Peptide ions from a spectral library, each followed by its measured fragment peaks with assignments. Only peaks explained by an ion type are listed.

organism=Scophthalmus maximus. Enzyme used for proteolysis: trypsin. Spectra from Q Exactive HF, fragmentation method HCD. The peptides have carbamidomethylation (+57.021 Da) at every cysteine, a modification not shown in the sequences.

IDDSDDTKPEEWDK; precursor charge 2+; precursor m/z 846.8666
129.102	214	y1-H2O
130.086	84	y1-NH3
147.113	289	y1
159.092	74	imm(W)
201.123	87	a2
203.066	40	internal DS
229.118	158	b2
262.140	224	y2
318.095	52	internal DDS
344.144	135	b3
419.141	37	internal SDDT
431.177	41	b4
433.120	93	internal DDSD
448.219	218	y3
542.224	44	internal PEEW
546.202	50	b5
577.260	108	y4
631.779	45	y10++
643.225	77	b6-H2O
661.233	146	b6
675.297	325	y11++
706.306	38	y5
724.297	43	y12-NH3++
732.810	535	y12++
744.268	76	b7-H2O
762.280	79	b7
781.318	56	y13-H2O++
785.349	75	y6-H2O
790.323	457	y13++
803.357	999	y6
837.862	256	prec-H2O++
872.349	48	b8-H2O
890.377	127	b8
931.452	166	y7
1032.498	289	y8
1116.462	70	b10
1147.516	157	y9
1245.508	99	b11
1262.553	135	y10
1349.591	83	y11
1431.607	81	b12
1464.608	99	y12
1546.633	153	b13
1579.634	78	y13
Estimated probability: 0.99

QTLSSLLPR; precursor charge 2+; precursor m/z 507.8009
175.119	278	y1
202.121	95	a2
212.103	212	b2-H2O
230.114	132	b2
255.144	93	y2-NH3
272.171	301	y2
325.187	92	b3-H2O
385.257	326	y3
498.340	191	y4
498.795	898	prec-H2O++
585.374	492	y5
672.406	999	y6
785.490	726	y7
Estimated probability: 0.99